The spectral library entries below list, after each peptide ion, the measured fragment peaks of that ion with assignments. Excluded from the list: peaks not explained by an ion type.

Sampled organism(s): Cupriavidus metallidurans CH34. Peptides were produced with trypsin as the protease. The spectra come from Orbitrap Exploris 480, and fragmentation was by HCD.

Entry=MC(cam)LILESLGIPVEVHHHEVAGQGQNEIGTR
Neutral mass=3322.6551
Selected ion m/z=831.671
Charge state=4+
m/z  intensity  assignment
228.13  7  internal-VAG
246.13  8  internal-C(cam)L-CO
258.14  12  internal-SLG
264.08  8  a2
274.12  9  internal-C(cam)L
292.08  45  b2
326.17  8  internal-PVE
333.19  9  y3
387.20  10  internal-C(cam)LI
405.16  32  b3
425.24  11  internal-PVEV
443.25  8  internal-ILES
446.27  10  y4
490.25  6  a4
518.24  12  b4
631.33  7  b5
671.36  7  y6-H2O
689.36  12  y6
699.35  8  internal-PVEVHH
732.03  9  b19 3+
817.41  8  y7
874.44  14  y8
885.43  15  y16 2+
934.96  7  y17 2+
999.49  13  y18 2+
1049.01  9  y19 2+
1059.52  14  y10
1089.02  17  y20-NH3 2+
1097.55  100  b19 2+
1130.55  18  y11
1182.59  17  y22 2+
1229.63  13  y12
1282.67  8  y24 2+
1358.68  13  y13
1495.71  21  y14
1632.76  8  y15
Est. probability: 0.99